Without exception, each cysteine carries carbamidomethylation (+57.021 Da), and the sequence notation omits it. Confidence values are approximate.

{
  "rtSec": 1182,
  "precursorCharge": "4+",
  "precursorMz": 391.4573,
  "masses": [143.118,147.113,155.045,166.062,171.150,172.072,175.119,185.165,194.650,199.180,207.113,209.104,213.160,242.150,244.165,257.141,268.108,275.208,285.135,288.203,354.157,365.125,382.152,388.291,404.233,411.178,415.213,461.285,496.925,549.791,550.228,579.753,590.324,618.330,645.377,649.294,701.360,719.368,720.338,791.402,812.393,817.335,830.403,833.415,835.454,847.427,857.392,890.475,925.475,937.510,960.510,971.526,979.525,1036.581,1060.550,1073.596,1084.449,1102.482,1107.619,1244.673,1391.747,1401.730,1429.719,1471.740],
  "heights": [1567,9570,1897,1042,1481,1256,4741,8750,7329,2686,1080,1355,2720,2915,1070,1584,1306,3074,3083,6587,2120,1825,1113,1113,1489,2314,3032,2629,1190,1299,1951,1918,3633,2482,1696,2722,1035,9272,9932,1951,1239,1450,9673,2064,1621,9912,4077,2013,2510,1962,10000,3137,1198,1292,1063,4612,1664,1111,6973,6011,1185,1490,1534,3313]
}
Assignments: 147.113 y1 +K; 275.208 y2 +K; 388.291 y3 +L; 194.650 y3^2+; 937.510 y7; 1036.581 y8 +V; 1107.619 y9 +A; 1244.673 y10 +H; 1391.747 y11 +F; 172.072 b2 +GN; 155.045 b2-NH3; 579.753 b10-NH3^2+; 550.228 internal YRDD
Suggested sequence: GNFHAVYRDDLKK
Conf.: 99%
PTMs: none
Precursor mass error: -0.0 ppm
Matched intensity: 23%
From protein: Protein S100-A8 (S100A8, P05109)
Protein's organism: Homo sapiens
Precursor neutral mass: 1561.800 Da
Likely interfering peptide: VLLQEEGTRK, charge 3, m/z 391.56; its peaks: 213.160 b2; 461.285 y4; 590.324 y5; 719.368 y6; 847.427 y7; 960.510 y8; 1073.596 y9

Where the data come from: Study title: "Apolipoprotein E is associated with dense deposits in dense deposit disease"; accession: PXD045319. The sample originates from Homo sapiens. Conditions of this sample: material: laser-microdissected glomeruli (FFPE kidney biopsy); clinical group: dense deposit disease. Proteolytic enzyme: trypsin.